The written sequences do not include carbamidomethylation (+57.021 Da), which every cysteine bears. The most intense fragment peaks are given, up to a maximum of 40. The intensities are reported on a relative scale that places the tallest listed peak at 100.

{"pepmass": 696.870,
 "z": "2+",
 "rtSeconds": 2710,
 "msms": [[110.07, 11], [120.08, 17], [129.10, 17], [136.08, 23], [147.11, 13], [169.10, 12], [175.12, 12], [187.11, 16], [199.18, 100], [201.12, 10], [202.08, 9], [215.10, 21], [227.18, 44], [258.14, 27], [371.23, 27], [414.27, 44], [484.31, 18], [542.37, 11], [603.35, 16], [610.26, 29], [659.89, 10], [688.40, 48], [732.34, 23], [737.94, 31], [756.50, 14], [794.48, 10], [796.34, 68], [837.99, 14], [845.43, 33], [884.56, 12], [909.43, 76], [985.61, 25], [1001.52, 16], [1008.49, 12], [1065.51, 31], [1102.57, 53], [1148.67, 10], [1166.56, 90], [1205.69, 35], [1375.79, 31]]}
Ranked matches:
1. IITGVLWNM(+15.99)SSR (confidence 99%)
PTMs: oxidation on M9; Molecular formula: C61H101N17O18S; Calculated mass: 1391.7231 Da; Matched intensity: 59%; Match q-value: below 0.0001; Measured neutral mass: 1391.725 Da; Residues the ladder does not order: N8-S11
Peak identities:
199.18,a(2)
1166.56,y(10)
909.43,y(7)
796.34,y(6)
1102.57,y(10)-CH4SO
227.18,b(2)
845.43,y(7)-CH4SO
1065.51,y(9)
610.26,y(5)
258.14,int. TGV
371.23,int. ITGV
732.34,y(6)-CH4SO
484.31,b(5)
1001.52,y(9)-CH4SO
1008.49,y(8)
175.12,y(1)

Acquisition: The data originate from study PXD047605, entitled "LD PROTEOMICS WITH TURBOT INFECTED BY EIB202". Species of origin: Scophthalmus maximus. Experimental condition: material: liver lipid droplets; time: 48 hours post-injection; treatment: PBS injection (control). Enzyme used for proteolysis: trypsin. Fragmentation was carried out by HCD, with Q Exactive HF as the instrument.